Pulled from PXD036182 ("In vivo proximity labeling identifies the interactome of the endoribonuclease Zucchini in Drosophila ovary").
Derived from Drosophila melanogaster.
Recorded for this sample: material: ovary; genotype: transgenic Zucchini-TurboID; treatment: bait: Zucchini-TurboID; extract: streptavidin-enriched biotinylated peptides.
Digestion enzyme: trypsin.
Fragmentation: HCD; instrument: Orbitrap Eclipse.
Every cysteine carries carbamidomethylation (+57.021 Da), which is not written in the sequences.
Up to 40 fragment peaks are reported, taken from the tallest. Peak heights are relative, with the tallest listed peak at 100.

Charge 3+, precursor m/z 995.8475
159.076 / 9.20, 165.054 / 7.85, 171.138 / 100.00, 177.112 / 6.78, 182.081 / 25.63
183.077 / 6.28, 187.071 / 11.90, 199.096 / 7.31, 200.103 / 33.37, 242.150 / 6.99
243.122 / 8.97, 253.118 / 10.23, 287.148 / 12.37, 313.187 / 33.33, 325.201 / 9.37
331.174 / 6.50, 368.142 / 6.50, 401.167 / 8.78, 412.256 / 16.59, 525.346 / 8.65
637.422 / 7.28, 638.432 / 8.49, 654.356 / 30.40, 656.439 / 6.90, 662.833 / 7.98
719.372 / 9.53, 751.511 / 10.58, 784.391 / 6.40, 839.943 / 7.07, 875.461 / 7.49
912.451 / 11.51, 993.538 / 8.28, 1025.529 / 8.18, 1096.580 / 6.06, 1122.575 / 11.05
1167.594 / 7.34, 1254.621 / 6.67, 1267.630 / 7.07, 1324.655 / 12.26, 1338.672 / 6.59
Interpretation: AQIVGGGAPEIEMALQLAALAQTVEGVDAY
Probability correct: 0.90
Molecular formula: C131H213N33O44S
Precursor error: +1.4 ppm
Intensity explained: 39%
Bond coverage: 10 of 29
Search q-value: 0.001
Protein match: T-complex protein 1 subunit delta (CCT4, Q9VK69)
Residues: 413-442
Observed mass: 2984.521 Da
Specificity: one end was not made by the enzyme
Peak assignments:
b2: 200.10
b3: 313.19
b8: 654.36
y1: 182.08
b4: 412.26
b14: 1324.66
b12: 1122.58
y2: 253.12
int EGVD: 401.17
b11: 993.54
y3: 368.14
b2-NH3: 183.08